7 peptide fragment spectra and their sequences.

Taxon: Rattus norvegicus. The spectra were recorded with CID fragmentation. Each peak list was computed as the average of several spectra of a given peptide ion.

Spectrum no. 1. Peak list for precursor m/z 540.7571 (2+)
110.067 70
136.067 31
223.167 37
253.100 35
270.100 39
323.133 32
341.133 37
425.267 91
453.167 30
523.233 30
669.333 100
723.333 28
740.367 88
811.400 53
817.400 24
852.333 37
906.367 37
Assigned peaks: y5 at 669.33, y3 at 425.27, y6 at 740.37, y7 at 811.40, b3 at 270.10, b4 at 341.13, b9 at 906.37, b4-18 at 323.13, b6-18 at 523.23, internal-AEDH at 453.17, y6-17 at 723.33
Potential peptides: {"Q[-17.0265]ASAAEDHIR": "secure, 99%"}

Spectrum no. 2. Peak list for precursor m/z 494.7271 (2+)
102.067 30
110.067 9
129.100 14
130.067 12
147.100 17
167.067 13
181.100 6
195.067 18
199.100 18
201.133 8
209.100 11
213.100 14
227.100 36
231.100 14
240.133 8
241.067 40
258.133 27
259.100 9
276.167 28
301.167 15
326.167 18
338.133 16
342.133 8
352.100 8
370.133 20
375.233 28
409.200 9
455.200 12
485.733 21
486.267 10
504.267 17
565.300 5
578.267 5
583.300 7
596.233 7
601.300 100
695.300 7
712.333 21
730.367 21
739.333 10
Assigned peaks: y5 at 601.30, y2 at 276.17, y3 at 375.23, y6-18 at 712.33, prec-18(2+) at 485.73, y6 at 730.37, b3-18 at 370.13, y4 at 504.27, y5(2+) at 301.17, y1-18 at 129.10, a2 at 231.10, y4-18 at 486.27, b2 at 259.10, b5-18 at 596.23, b6-18 at 695.30, y5-18 at 583.30
Potential peptides: {"EEEPEVEK": "secure, 99%"}

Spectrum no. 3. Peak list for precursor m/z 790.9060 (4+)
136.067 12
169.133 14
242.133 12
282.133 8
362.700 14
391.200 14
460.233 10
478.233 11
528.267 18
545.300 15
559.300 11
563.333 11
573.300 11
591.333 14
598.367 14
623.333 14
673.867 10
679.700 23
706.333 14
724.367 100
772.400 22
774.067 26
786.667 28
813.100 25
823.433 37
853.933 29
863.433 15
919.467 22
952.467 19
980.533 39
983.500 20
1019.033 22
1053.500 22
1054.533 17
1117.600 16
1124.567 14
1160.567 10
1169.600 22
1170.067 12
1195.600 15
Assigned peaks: y7 at 724.37, b9 at 980.53, y8 at 823.43, b15-18(2+) at 853.93, prec-17(4+) at 786.67, b22(3+) at 813.10, b18(3+) at 679.70, b18(2+) at 1019.03, b14-18(2+) at 772.40, b16(2+) at 919.47, y10 at 1053.50, b21(2+) at 1169.60, b17(2+) at 983.50, y9 at 952.47, b19(2+) at 1054.53, b10 at 1117.60, y12 at 1195.60, internal-PVGHSL at 591.33, b5 at 598.37, y11 at 1124.57, b11(2+) at 623.33, y7-18 at 706.33, b10(2+) at 559.30, b21-18(2+) at 1160.57, b12(2+) at 673.87
Potential peptides: {"SIIQRPLGDHQTQSYLQAATEVPVGHSLD": "probable, 90%"}

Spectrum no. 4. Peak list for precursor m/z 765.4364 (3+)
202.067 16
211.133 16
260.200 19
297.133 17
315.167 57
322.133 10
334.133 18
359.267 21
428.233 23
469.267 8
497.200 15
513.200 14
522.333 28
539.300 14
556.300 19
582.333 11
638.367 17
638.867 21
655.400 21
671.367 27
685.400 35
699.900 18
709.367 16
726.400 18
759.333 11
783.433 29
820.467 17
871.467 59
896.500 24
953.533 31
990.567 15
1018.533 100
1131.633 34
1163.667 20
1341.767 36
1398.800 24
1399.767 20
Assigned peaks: y7 at 1018.53, y6 at 871.47, b3 at 315.17, y10 at 1341.77, y5 at 685.40, y8 at 1131.63, b11 at 953.53, b9 at 783.43, y4 at 522.33, y10(2+) at 671.37, y11 at 1398.80, b10 at 896.50, y3 at 359.27, b7 at 655.40, b13 at 1163.67, y2 at 260.20, b6 at 556.30, b8 at 726.40, y11(2+) at 699.90, b7-17 at 638.37, y14(2+) at 820.47, b8-17 at 709.37, y18(2+) at 990.57, b6-17 at 539.30
Potential peptides: {"NSLLGAVAGLGPLIFWYYVIK": "secure, 99%"}

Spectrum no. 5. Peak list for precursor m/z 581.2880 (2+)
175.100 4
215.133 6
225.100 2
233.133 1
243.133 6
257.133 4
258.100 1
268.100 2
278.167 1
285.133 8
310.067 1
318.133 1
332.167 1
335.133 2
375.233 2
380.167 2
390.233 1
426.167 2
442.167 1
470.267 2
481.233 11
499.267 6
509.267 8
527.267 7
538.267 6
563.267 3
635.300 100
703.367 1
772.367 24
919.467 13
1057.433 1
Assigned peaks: y5 at 635.30, y6 at 772.37, y7 at 919.47, b4-18 at 509.27, internal-FH at 285.13, b4 at 527.27, a4 at 499.27, b2 at 243.13, y4 at 538.27, a2 at 215.13, internal-PYA at 332.17
Potential peptides: {"ELFHPYAER": "secure, 98%"}

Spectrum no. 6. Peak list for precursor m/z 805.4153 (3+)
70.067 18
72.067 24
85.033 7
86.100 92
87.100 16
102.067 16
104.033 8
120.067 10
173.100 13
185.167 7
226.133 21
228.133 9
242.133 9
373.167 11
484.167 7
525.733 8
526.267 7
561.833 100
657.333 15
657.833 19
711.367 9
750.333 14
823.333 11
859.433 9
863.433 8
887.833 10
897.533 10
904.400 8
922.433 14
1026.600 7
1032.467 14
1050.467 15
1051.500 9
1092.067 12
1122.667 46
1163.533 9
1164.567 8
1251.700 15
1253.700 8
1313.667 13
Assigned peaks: y9(2+) at 561.83, y9 at 1122.67, imm. P at 70.07, y10 at 1251.70, b11 at 1050.47, b11-18 at 1032.47, b9 at 922.43, b8 at 823.33, y7 at 897.53, b12 at 1163.53, internal-AVG at 228.13, b9-18 at 904.40
Potential peptides: {"TADGEFMAVGAIEPQFYTLLLK": "probable, 90%"}

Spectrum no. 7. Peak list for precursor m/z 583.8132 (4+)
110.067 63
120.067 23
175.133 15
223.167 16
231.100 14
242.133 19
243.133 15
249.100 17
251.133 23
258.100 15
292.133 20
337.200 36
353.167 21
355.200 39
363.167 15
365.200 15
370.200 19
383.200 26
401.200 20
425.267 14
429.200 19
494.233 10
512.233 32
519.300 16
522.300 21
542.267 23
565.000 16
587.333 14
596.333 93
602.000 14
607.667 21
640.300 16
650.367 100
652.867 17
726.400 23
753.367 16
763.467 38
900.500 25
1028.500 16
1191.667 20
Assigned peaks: y5 at 650.37, y10(2+) at 596.33, a4 at 355.20, y6 at 763.47, b5 at 512.23, b4 at 383.20, y7 at 900.50, y12(2+) at 726.40, y15(3+) at 607.67, y10 at 1191.67, internal-GTLE at 401.20, internal-PGHH at 429.20, y11(2+) at 652.87, b7 at 753.37, y14(3+) at 565.00, b6 at 640.30, b9 at 1028.50, y8(2+) at 519.30, internal-LE at 243.13, y3 at 425.27, b5-18 at 494.23
Potential peptides: {"Q[-17.0265]GTLEQLQFIPGHHLPQHLR": "secure, 99%"}